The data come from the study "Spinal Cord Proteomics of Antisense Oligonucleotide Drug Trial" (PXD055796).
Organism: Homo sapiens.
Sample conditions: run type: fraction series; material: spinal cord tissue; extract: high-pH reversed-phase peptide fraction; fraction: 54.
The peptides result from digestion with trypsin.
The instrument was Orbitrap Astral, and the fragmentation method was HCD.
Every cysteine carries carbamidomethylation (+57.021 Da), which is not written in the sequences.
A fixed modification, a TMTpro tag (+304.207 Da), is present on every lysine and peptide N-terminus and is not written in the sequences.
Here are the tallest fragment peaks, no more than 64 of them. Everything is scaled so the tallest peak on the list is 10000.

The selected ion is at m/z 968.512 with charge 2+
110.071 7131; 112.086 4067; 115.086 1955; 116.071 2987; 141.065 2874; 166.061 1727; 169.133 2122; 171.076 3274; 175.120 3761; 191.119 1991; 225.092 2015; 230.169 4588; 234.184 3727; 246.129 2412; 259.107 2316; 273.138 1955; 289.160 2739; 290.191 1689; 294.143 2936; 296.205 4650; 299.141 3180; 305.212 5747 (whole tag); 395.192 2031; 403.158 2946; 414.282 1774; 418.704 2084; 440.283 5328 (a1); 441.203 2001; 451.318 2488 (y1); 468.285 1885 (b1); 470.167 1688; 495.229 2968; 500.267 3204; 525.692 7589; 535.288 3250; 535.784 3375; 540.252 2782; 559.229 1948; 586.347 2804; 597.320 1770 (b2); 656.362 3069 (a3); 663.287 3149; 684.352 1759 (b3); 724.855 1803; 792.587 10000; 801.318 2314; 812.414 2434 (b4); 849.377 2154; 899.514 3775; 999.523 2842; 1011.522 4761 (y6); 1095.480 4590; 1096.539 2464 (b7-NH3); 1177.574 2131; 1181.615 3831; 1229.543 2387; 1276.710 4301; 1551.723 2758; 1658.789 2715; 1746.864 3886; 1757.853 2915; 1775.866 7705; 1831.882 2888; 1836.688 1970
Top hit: YESQLSTNEEK
Certainty: fairly confident, 90%
Chemical formula: C71[13C]14H136N16[15N]4O30 | Monoisotopic mass: 1935.0082 Da | Intensity explained: 16% | Cleavages seen: 6 of 10 | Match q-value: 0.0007 | Residues whose order the peaks leave open: S6-E10